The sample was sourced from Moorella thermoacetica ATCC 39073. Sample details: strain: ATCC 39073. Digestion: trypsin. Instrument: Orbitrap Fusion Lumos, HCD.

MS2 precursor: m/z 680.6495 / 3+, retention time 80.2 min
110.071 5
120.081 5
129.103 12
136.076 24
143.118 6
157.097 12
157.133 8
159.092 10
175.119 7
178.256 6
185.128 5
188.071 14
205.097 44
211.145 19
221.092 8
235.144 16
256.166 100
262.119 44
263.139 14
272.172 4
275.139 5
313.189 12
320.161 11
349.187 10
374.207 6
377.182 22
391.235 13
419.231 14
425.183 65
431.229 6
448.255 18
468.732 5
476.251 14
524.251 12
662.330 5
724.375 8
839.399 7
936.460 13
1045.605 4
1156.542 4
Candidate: AASSEGLMHGYPDGTFRPF [probable]
Modifications: none | Theoretical neutral mass: 2038.9207 Da | Precursor error: +2.9 ppm | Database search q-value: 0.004 | Observed mass: 2038.927 Da | Peptide ends: one end was not made by the enzyme
Marked peaks:
110.071 5 imm(H)
120.081 5 imm(F)
129.103 12 n/a
136.076 24 imm(Y)
143.118 6 n/a
157.097 12 n/a
157.133 8 n/a
159.092 10 n/a
175.119 7 n/a
178.256 6 n/a
185.128 5 n/a
188.071 14 n/a
205.097 44 n/a
211.145 19 n/a
221.092 8 n/a
235.144 16 n/a
256.166 100 n/a
262.119 44 n/a
263.139 14 y2
272.172 4 n/a
275.139 5 n/a
313.189 12 n/a
320.161 11 n/a
349.187 10 n/a
374.207 6 n/a
377.182 22 n/a
391.235 13 n/a
419.231 14 n/a
425.183 65 n/a
431.229 6 n/a
448.255 18 n/a
468.732 5 y8++
476.251 14 n/a
524.251 12 n/a
662.330 5 n/a
724.375 8 y6
839.399 7 y7
936.460 13 y8
1045.605 4 n/a
1156.542 4 y10